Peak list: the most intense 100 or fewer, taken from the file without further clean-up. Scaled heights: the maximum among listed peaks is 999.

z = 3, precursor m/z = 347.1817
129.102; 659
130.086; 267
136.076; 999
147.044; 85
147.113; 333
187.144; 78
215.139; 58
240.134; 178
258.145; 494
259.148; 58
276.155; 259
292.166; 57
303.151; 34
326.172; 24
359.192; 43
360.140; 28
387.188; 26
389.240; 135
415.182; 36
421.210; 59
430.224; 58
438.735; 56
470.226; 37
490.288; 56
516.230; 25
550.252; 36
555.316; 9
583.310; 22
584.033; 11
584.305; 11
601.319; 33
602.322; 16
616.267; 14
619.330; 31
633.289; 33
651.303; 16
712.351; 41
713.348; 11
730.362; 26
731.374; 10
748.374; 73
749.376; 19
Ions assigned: y1-H2O = 129.102, y1-NH3 = 130.086, Y immonium = 136.076, y1 = 147.113, internal TI-CO = 187.144, internal TI = 215.139, y2-H2O = 258.145, y2-H2O iso1 = 259.148, y2 = 276.155, b2 = 292.166, internal EET = 360.140, internal KEE = 387.188, y3 = 389.240, b3 = 421.210, y7-NH3++ = 430.224, y7++ = 438.735, y4 = 490.288, b4 = 550.252, y5-H2O = 601.319, y5-H2O iso1 = 602.322, y5 = 619.330, b5-H2O = 633.289, b5 = 651.303, y6-H2O = 730.362, y6 = 748.374, y6 iso1 = 749.376
Likeliest peptide: YKEETIEK 0.99
Modified residues: none
Theoretical neutral mass: 1038.5233 Da
Precursor mass error: -0.1 ppm
Protein match: Large ribosomal subunit protein uL24 (RPL26, P61254)
Location: 135-142
Organism: Homo sapiens

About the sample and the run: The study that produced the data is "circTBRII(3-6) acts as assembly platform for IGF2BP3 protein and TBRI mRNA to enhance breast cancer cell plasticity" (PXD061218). Species: Homo sapiens. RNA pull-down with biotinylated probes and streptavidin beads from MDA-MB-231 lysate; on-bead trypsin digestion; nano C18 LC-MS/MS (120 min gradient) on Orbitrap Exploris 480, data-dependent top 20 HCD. Recorded for this sample: strain: MDA-MB-231; material: cell lysate; extract: RNA pull-down with biotinylated antisense probe, on-bead tryptic digest. Enzyme: trypsin. Spectra from Orbitrap Exploris 480, fragmentation method HCD.